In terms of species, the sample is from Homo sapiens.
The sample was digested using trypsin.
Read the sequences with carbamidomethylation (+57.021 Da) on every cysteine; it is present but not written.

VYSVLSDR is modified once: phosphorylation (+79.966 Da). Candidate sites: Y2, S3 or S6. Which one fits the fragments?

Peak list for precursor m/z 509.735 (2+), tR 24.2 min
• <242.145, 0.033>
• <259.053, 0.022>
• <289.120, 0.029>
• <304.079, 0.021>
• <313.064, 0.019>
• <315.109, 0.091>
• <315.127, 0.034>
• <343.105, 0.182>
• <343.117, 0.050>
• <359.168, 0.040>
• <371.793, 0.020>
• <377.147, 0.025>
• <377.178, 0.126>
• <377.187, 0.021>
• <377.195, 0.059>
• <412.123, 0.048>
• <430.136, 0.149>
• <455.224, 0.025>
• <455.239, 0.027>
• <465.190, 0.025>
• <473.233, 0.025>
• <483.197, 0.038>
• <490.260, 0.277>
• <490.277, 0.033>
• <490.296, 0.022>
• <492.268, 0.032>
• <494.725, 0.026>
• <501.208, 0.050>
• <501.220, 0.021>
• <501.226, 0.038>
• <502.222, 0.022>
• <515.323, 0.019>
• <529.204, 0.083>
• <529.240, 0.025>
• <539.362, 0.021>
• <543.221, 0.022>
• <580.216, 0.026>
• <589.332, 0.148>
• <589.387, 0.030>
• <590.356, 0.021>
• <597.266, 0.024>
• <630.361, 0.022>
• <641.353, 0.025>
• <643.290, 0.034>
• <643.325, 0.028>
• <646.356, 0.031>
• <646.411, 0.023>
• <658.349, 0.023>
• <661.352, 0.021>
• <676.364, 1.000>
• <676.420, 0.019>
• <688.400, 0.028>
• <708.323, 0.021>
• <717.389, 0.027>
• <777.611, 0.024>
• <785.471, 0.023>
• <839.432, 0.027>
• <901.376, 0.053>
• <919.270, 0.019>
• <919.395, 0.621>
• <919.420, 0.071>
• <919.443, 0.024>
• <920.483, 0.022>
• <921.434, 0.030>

It is on Y2, making the peptide VY[+79.9663]SVLSDR. The observation of b(2) at 343.105 and y(6) at 676.364 is consistent with Y2 and inconsistent with S3. Ion(s) b(2) at 343.105, y(4) at 490.260 and y(6) at 676.364: match for Y2, no match for S6.

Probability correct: 99%
Annotated peaks:
676.36 → y(6)
919.40 → y(7)
490.26 → y(4)
343.11 → b(2)
430.14 → b(3)
589.33 → y(5)
377.18 → y(3)
315.11 → a(2)
529.20 → b(4)
901.38 → y(7)-H2O
501.21 → a(4)
412.12 → b(3)-H2O
359.17 → y(3)-H2O
473.23 → y(4)-NH3
658.35 → y(6)-H2O
543.22 → int(Y[+79.9663]SVL)
501.22 → precursor-NH3^2+